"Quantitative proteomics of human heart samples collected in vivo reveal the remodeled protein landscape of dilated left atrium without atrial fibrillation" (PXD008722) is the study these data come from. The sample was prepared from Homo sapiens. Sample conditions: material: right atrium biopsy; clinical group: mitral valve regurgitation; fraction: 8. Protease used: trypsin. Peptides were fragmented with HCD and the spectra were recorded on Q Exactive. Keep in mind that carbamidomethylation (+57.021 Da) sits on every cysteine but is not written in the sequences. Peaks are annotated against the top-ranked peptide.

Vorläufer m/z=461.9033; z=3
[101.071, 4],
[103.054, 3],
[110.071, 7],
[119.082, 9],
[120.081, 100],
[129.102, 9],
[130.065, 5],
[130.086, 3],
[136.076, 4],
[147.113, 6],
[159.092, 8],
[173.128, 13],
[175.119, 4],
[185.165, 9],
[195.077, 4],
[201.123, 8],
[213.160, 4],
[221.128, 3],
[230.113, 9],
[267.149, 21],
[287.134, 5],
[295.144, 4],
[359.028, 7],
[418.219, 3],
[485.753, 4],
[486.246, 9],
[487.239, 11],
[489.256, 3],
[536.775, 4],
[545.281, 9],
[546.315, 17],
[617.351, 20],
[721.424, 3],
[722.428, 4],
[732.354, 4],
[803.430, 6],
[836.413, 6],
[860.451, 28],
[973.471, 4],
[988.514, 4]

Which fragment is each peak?
y1 +K 147.113
y4 +GWR 546.315
y5 +A 617.351
y6 +W 803.430
y7 +G 860.451
y8 +Q 988.514
y9++ +T 545.281
b2 +FF 295.144
y1-H2O 129.102
y1-NH3 130.086
y8-NH3++ 486.246
y9-NH3++ 536.775
a2 267.149
internal TQ 230.113
internal TQG 287.134
immonium Q 101.071
immonium F 120.081
immonium W 159.092

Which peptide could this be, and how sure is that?
FFTQGWAGWRK
Certainty: 0.99